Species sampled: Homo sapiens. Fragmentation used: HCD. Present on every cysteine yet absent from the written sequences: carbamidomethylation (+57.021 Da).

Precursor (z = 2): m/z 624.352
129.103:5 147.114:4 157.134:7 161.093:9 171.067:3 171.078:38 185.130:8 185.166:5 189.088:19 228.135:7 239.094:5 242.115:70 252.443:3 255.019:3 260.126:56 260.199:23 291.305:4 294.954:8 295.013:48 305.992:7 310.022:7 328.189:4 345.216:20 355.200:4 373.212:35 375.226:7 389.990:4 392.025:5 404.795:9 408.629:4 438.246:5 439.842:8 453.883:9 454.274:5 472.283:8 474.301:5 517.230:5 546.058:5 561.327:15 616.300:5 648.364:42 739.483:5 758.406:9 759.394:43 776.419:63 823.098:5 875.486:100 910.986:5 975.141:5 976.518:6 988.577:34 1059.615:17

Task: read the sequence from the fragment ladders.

The precursor has m/z 624.352 and charge 2+, which gives a neutral mass of 1246.689 Da.

The y series goes from the C-terminus, and its starting value is water plus a proton (19.018):
y1 147.114: +128.096 = K
y2 260.199: +113.085 = L/I
y3 375.226: +115.027 = D
y4 474.301: +99.075 = V
y5 561.327: +87.026 = S
y6 648.364: +87.037 = S
y7 776.419: +128.055 = Q
y8 875.486: +99.067 = V
y9 988.577: +113.091 = L/I
y10 1059.615: +71.038 = A
Step from the final y ion to the whole peptide (MH+): 188.08 = possibly G + M, or S + T (order not shown)

b ions read from the N-terminal end; the starting point is a proton (1.007):
b2 189.088: +188.081 = possibly G + M, or S + T (order not shown)
b3 260.126: +71.038 = A
b4 373.212: +113.086 = L/I
b5 472.283: +99.071 = V

Partial sequence: [188.081 Da]ALVQSSVDLK. L stands for leucine or isoleucine, which have the same mass.

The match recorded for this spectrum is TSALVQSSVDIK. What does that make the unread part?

Gap 188.081 -> TS (188.080)
Total: 1246.677 Da calculated, 1246.689 Da from the precursor.

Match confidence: very high
Ion assignments: [(875.486, "y8"), (242.115, "b3-H2O"), (776.419, "y7"), (260.126, "b3"), (759.394, "y7-NH3"), (648.364, "y6"), (171.078, "b2-H2O"), (373.212, "b4"), (988.577, "y9"), (260.199, "y2"), (345.216, "a4"), (189.088, "b2"), (1059.615, "y10"), (561.327, "y5"), (161.093, "a2"), (758.406, "y7-H2O"), (185.130, "int AL"), (472.283, "b5"), (157.134, "int AL-CO"), (375.226, "y3"), (228.135, "int VQ"), (454.274, "b5-H2O"), (438.246, "y8++"), (129.103, "y1-H2O"), (474.301, "y4"), (328.189, "int VDI"), (147.114, "y1"), (355.200, "b4-H2O")]